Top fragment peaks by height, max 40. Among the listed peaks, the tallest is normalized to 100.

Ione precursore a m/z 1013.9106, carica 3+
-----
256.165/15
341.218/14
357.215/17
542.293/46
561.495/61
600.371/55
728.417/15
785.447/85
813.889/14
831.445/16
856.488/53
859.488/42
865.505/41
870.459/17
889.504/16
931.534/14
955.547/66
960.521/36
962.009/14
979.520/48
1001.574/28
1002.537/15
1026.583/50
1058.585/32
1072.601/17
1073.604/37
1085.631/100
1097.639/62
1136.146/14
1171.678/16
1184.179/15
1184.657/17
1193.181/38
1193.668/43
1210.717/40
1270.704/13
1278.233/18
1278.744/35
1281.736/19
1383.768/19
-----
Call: [+43.0058]-VLTQGINTPPVLVHNQLVLTPSIVTTNK
Assignment confidence: highly likely, 90%
Monoisotopic mass: 3038.7128 Da | Mass error: -0.9 ppm | Share of listed intensity explained: 37% | Neutral mass: 3038.710 Da
Marked peaks:
256.165: b2
341.218: int QLV
357.215: b3
542.293: b5
859.488: y8
870.459: b8
960.521: y9
1073.604: y10
1085.631: y20++
1136.146: y21++
1184.179: y22-H2O++
1184.657: y22-NH3++
1193.181: y22++
1278.233: y24++
1278.744: y24++ isotope
1383.768: y26-H2O++

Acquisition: This one is from Homo sapiens. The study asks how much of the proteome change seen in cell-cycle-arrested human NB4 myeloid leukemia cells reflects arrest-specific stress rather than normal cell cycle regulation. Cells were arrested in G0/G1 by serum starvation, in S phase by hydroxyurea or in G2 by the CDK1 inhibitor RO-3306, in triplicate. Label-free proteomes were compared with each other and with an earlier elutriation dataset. Recorded for this sample: strain: NB4; material: cells; medium: RPMI-1640; method: label-free nanoLC-MS/MS, Q Exactive, Top10 HCD. Peptides were produced with trypsin as the protease. Tandem mass spectra were obtained by HCD.